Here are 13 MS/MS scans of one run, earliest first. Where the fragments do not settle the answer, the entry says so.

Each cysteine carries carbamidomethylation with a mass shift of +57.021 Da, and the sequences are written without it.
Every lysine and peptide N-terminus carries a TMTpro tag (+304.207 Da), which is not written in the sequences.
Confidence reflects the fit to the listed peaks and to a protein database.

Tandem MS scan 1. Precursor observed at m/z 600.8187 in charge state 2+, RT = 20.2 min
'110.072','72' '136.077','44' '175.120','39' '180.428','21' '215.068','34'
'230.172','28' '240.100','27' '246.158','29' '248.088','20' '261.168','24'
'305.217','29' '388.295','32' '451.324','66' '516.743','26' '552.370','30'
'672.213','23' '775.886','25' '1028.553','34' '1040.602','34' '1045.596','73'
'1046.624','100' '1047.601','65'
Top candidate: none found
Precursor neutral mass: 1199.623 Da

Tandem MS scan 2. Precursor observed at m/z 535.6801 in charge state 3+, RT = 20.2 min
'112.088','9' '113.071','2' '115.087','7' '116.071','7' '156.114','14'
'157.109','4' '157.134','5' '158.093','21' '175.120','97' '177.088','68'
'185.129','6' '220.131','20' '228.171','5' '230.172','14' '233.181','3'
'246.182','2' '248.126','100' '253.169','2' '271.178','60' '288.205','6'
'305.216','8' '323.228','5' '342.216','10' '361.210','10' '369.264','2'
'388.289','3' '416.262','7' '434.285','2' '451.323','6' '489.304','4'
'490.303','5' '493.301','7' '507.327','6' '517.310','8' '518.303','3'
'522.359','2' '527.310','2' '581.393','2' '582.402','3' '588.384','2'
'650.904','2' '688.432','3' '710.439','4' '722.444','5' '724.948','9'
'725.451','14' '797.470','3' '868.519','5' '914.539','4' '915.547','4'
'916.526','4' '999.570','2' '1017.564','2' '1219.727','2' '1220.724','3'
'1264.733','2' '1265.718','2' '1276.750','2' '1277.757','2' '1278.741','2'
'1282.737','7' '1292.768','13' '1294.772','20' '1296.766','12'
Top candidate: KASSTAK
Estimated confidence: highly likely, 85%
Elemental formula: C52[13C]21H128N12[15N]6O20; Calculated monoisotopic mass: 1604.0079 Da; Protein: Serine/threonine-protein kinase MARK2 (Mark2, Q05512); Precursor neutral mass: 1604.018 Da
Assigned peaks: 305.22 cleaved tag; 451.32 y1; 868.52 y6; 710.44 y4; 797.47 y5; 522.36 y2; 369.26 b1++; 253.17 y2-NH3++

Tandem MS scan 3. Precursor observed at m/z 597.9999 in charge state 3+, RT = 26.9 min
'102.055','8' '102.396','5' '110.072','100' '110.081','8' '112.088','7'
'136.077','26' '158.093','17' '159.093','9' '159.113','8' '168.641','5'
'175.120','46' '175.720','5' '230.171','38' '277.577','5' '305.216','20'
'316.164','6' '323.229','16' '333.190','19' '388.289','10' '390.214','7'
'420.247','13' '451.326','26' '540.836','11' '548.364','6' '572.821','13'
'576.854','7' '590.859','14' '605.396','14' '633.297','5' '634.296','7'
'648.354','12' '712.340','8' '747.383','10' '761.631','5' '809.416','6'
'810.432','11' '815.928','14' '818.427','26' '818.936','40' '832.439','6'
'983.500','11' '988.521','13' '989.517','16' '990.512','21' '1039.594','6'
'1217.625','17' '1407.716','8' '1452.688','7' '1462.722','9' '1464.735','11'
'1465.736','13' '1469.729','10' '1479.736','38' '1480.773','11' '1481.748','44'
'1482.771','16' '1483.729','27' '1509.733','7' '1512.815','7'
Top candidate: DLDKYSESAR
Estimated confidence: more likely than not, 70%
Precursor neutral mass: 1790.978 Da
Assigned peaks: 175.12 y1; 136.08 Imm-Y; 305.22 cleaved tag; 333.19 y3; 158.09 y1-NH3; 420.25 b1; 572.82 y7++; 648.35 b3; 540.84 b4++; 102.06 Imm-E; 712.34 y6; 112.09 Imm-R-NH3; 316.16 y3-NH3

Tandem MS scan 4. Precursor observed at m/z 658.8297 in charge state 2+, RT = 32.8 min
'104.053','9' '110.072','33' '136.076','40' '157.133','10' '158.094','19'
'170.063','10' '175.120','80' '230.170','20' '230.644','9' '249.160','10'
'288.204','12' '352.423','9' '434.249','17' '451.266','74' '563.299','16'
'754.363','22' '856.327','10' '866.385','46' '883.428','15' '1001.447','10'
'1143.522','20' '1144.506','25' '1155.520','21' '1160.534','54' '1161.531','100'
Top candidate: EEMGDYIR
Estimated confidence: more likely than not, 80%
Precursor neutral mass: 1315.645 Da
Assigned peaks: 175.12 y1; 451.27 y3; 866.39 b5; 136.08 Imm-Y; 754.36 y6; 158.09 y1-NH3; 434.25 b1; 563.30 b2; 288.20 y2; 104.05 Imm-M

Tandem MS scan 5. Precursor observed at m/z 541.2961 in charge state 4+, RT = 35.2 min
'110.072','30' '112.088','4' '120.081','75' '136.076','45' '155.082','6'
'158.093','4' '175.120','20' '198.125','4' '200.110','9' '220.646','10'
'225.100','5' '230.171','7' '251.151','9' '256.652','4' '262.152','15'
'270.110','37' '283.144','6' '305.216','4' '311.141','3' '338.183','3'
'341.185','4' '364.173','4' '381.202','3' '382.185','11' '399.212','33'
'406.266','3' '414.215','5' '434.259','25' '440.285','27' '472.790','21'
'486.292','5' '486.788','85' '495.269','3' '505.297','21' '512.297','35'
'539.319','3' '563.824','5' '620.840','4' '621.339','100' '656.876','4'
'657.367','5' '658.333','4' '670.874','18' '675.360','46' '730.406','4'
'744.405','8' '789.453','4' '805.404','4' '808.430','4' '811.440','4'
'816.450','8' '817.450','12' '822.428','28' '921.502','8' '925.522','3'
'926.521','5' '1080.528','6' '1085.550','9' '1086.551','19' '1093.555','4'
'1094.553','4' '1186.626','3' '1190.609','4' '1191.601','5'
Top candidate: ELNSTARASGVPEAGSRR
Estimated confidence: less likely, 25%
Precursor neutral mass: 2161.155 Da
Assigned peaks: 675.36 y6; 434.26 b1; 175.12 y1; 1086.55 y11; 744.41 b12++; 657.37 y13++; 730.41 b4-H2O; 658.33 y6-NH3; 305.22 cleaved tag; 112.09 Imm-R-NH3; 158.09 y1-NH3; 808.43 y16++; 338.18 y6++; 406.27 a1

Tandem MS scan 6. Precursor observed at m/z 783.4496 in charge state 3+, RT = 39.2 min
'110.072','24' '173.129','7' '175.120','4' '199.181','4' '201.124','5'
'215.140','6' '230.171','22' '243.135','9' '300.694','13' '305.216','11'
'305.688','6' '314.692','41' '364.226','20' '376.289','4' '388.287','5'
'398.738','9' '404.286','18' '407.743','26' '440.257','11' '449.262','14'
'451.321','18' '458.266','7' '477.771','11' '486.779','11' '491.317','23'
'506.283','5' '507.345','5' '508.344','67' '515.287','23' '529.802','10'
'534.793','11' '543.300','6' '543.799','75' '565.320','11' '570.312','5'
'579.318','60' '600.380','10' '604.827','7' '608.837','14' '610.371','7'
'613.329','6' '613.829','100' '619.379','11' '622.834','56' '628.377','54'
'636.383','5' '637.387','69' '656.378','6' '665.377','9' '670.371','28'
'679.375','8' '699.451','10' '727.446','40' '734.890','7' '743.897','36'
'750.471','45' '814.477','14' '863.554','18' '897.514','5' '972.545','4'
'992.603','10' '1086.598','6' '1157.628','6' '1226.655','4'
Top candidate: WEAQLPGASQDLTVPK
Estimated confidence: about even, 50%
Precursor neutral mass: 2347.327 Da
Assigned peaks: 451.32 y1; 305.22 cleaved tag; 1157.63 b8; 1086.60 b7; 1226.66 b9-H2O
Apparently also in the isolation window: VSHVSTGGGASLELLEGK [z=3] - 491.32 b2; 508.34 y2; 628.38 b3; 637.39 y3; 727.45 b4; 750.47 y4; 814.48 b5; 863.55 y5; 972.55 b7

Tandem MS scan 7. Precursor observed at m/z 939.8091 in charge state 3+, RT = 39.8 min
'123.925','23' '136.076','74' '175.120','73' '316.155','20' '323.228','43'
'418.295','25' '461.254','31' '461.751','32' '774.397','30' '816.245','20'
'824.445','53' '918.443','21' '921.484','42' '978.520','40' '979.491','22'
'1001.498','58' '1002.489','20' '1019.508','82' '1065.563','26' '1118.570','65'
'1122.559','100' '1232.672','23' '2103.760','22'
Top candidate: unknown
Precursor neutral mass: 2816.405 Da

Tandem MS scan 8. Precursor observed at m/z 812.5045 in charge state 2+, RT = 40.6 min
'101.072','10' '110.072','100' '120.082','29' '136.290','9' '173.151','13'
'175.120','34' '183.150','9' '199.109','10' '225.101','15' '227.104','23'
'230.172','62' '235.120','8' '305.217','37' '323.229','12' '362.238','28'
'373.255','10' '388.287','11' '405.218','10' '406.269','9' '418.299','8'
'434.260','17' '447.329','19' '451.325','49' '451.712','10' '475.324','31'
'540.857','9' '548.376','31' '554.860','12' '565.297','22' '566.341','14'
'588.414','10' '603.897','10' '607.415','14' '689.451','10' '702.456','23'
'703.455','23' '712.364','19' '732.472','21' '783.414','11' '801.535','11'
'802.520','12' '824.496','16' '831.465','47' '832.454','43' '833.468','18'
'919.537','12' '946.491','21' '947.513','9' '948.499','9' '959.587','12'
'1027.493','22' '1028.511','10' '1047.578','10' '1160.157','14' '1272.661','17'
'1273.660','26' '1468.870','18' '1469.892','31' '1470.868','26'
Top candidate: no confident match
Precursor neutral mass: 1622.994 Da

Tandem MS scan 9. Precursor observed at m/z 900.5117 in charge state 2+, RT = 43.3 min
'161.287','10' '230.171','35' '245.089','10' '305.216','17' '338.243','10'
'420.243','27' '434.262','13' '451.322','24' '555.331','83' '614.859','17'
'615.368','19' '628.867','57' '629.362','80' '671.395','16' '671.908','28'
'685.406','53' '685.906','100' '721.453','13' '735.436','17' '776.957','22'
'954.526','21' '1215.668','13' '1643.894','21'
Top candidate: no confident match
Precursor neutral mass: 1799.009 Da

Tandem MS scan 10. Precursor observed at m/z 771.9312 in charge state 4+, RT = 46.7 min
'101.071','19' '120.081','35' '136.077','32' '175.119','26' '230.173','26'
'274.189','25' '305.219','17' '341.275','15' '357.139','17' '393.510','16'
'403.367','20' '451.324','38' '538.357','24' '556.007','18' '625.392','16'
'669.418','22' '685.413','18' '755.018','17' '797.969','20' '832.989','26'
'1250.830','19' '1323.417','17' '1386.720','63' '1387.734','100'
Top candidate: unknown
Precursor neutral mass: 3083.696 Da

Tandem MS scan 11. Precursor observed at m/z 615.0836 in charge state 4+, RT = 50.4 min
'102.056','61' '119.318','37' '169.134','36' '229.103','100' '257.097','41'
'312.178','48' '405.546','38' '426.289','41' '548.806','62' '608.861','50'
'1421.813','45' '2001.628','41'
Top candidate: not identified
Precursor neutral mass: 2456.305 Da

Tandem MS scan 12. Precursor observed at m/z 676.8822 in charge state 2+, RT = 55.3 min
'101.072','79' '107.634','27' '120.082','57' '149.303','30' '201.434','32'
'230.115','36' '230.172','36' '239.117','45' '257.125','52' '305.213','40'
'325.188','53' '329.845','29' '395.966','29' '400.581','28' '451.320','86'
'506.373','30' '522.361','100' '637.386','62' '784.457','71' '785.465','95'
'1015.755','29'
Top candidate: unassigned
Precursor neutral mass: 1351.750 Da

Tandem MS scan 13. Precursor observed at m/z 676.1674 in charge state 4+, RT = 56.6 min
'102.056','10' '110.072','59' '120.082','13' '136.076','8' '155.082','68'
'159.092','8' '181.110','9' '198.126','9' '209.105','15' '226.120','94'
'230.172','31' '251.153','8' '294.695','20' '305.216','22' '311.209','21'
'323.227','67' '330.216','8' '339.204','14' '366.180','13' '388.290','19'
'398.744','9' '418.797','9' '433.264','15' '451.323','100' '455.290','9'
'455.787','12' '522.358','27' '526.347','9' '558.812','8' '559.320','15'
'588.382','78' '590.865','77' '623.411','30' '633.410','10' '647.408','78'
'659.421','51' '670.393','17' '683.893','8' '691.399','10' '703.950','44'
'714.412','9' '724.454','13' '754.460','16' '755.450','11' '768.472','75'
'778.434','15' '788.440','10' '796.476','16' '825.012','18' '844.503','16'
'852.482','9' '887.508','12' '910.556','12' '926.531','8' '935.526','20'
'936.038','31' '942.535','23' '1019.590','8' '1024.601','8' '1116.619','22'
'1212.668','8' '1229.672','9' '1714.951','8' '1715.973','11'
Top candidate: none found
Precursor neutral mass: 2700.640 Da

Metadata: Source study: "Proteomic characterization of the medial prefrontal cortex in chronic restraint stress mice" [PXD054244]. Sampled organism(s): Mus musculus. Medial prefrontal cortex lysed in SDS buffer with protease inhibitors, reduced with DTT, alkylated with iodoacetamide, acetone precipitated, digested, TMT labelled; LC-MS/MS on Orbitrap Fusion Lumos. Sample details: material: medial prefrontal cortex. Proteins were cut into peptides with trypsin. Spectrometer: Orbitrap Fusion Lumos.